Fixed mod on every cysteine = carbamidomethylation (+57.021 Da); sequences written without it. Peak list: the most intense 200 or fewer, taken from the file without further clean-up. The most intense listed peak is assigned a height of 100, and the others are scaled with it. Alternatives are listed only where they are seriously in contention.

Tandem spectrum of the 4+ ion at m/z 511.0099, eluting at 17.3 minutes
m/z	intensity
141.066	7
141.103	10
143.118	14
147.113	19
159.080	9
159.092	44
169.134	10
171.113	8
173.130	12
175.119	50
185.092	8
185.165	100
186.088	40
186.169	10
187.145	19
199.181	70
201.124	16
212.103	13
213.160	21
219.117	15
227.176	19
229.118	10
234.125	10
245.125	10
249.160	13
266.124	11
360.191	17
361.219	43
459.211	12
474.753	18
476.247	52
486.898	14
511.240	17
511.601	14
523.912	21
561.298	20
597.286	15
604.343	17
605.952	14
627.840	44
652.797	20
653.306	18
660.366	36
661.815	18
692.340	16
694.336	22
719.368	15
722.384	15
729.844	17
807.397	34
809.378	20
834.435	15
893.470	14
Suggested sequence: ILVEQHQSSWNDKDVSR
Est. probability: 0.99
Next best: -
Elemental formula: C87H137N27O30; Calculated mass: 2040.0025 Da; Mass error: +3.9 ppm; Matched intensity: 35%; Backbone bonds with an ion: 8 of 16; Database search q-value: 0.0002; Protein's organism: Mus musculus; Neutral mass: 2040.010 Da; Order not shown by the fragments: V3-Q5, H6-Q7, S8-N11, V15-S16
Assigned peaks: 159.092 is W immonium; 175.119 is y1; 199.181 is a2; 227.176 is b2; 245.125 is y2-NH3; 360.191 is y6++; 361.219 is y3; 476.247 is y4; 486.898 is y12+++; 597.286 is y10++; 604.343 is y5; 652.797 is y11-NH3++; 719.368 is y6; 729.844 is y12++

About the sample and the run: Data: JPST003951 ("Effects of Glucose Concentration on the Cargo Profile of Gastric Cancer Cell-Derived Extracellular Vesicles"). Species of origin: Mus musculus. The study asks how glucose availability shapes the cargo of extracellular vesicles released by gastric cancer cells. GAN-KP mouse gastric cancer cells were cultured in normal glucose, high glucose or long-term high glucose (a model of chronic diabetes), and EVs from the conditioned media were profiled by proteomics and transcriptomics. EVs isolated from conditioned media of GAN-KP cells; proteins analysed by LC-MS/MS on a Q Exactive and searched against SwissProt Mus musculus. Sample conditions: strain: GAN-KP gastric cancer cells; material: extracellular vesicles from conditioned medium. Cleaved with trypsin. MS used: Q Exactive.